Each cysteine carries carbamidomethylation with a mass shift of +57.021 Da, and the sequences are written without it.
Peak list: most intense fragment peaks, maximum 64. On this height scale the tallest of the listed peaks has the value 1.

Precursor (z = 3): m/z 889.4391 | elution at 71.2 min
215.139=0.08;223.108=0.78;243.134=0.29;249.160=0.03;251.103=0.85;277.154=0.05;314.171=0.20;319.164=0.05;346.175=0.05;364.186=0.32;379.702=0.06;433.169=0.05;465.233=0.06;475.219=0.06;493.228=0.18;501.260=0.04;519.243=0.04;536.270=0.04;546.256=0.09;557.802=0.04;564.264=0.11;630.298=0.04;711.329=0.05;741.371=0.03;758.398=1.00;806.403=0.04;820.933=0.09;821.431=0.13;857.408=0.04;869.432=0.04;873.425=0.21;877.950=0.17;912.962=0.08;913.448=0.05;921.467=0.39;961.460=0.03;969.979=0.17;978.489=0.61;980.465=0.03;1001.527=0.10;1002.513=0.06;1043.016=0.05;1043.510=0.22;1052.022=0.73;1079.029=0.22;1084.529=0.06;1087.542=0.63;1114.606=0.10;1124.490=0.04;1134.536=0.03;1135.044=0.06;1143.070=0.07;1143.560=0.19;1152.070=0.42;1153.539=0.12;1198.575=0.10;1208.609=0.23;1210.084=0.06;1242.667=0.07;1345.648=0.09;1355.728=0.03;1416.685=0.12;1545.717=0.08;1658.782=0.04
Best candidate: SYLEAFNSNGNNLQLKDPTCRPK, probability 99%
PTMs: only the fixed ones; Error: +1.4 ppm; Explained intensity: 88%; Bond coverage: 14 of 22; From protein: CUB and zona pellucida-like domain-containing protein 1 (CUZD1, Q86UP6); Location: 289-311; Taxon: Homo sapiens
Interpreted peaks:
215.139 internal LE-CO
223.108 a2
243.134 internal LE
249.160 internal YL-CO
251.103 b2
277.154 internal YL
314.171 internal LEA
346.175 b3-H2O
364.186 b3
379.702 y6^2
465.233 a4
475.219 b4-H2O
493.228 b4
501.260 y8^2
536.270 a5
546.256 b5-H2O
557.802 y9^2
564.264 b5
711.329 b6
741.371 y6-NH3
758.398 y6
820.933 y14^2
821.431 y14^2 M+1
869.432 y15-NH3^2
873.425 y7
877.950 y15^2
912.962 y16-NH3^2
921.467 y16^2
969.979 y17-NH3^2
978.489 y17^2
1001.527 y8
1043.016 y18-H2O^2
1043.510 y18-NH3^2
1052.022 y18^2
1079.029 y19-NH3^2
1087.542 y19^2
1114.606 y9
1143.070 y20-H2O^2
1143.560 y20-NH3^2
1152.070 y20^2
1208.609 y21^2
1242.667 y10
1355.728 y11

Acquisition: Protein cleavage by trypsin.